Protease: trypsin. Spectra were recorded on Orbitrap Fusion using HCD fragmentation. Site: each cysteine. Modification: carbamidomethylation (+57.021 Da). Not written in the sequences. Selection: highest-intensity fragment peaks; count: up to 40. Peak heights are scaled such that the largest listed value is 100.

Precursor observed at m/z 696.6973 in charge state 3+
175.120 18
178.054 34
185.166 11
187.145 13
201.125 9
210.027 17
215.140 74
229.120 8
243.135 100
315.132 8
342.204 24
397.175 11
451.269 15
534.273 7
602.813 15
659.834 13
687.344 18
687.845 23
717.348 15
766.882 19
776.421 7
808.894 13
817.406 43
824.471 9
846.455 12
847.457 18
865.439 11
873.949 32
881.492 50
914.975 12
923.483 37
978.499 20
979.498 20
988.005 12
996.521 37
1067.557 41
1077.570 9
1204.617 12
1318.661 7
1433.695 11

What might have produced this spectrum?
1. IEVLTVDNHADGPYIYLR: confident

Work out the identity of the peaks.
175.120 (y1+), 451.269 (y3+), 824.471 (y6+), 881.492 (y7+), 996.521 (y8+), 1067.557 (y9+), 1204.617 (y10+), 602.813 (y10++), 1318.661 (y11+), 659.834 (y11++), 1433.695 (y12+), 717.348 (y12++), 766.882 (y13++), 817.406 (y14++), 873.949 (y15++), 923.483 (y16++), 988.005 (y17++), 243.135 (b2+), 342.204 (b3+), 979.498 (y8-NH3+), 808.894 (y14-NH3++), 865.439 (y15-NH3++), 914.975 (y16-NH3++), 215.140 (a2+), 201.125 (int. TV), 229.120 (int. EV)

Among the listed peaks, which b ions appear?
b2 and b3.

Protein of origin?
Pre-heme d1 synthase (moaA, Q1Q045, Kuenenia stuttgartiensis), residues 254 to 271.

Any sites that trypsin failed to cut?
There are none.

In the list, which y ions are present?
y1, y3, y6, y7, y8, y9, y10, y11, y12, y13, y14, y15, y16 and y17.